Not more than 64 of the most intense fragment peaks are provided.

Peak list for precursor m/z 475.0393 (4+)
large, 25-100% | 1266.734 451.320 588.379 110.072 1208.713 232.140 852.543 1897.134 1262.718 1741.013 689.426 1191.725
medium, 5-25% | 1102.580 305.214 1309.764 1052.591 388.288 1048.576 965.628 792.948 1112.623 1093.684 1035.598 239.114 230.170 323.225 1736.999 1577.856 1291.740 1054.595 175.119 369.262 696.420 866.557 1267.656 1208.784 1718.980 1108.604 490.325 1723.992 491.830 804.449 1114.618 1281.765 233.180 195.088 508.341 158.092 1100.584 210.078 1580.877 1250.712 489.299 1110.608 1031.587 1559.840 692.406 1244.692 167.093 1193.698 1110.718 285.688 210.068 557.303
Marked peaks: y(1) = 451.320, y(2) = 588.379, y(3) = 689.426, y(4) = 804.449, b(1)++ = 369.262, b(2) = 852.543, b(3) = 965.628, b(4) = 1093.684, b(5) = 1208.713, b(6) = 1309.764, b(6)-H2O = 1291.740, a(6) = 1281.765, precursor = 1897.134, internal-TH = 239.114, immonium H = 110.072, intact tag = 305.214
Match: (tmtpro)-K(tmtpro)DLQDTHK(tmtpro)
Reliability: 99%
Alternative assignments: -
Chemical formula: C65[13C]21H144N16[15N]6O24
Calculated mass: 1896.1250 Da
Precursor error: +1.6 ppm
Cleavages seen: 7 of 7
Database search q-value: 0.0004
Source protein: Nebulette isoform X1 (NEBL, A0A9F2NVJ8)
Residues whose order the peaks leave open: none

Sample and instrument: Species: Python bivittatus. Ventricle lysed in SDS buffer, reduced/alkylated, SP3 digestion with Lys-C/trypsin, TMTpro 16-plex labelling, high-pH reversed-phase fractionation into 12 fractions, nano C18 LC on Q Exactive HF-X, HCD MS2 data-dependent top-15. enzyme=trypsin. MS used: Q Exactive HF-X. Fragments with a clear isotope pattern were recalculated as singly charged ions.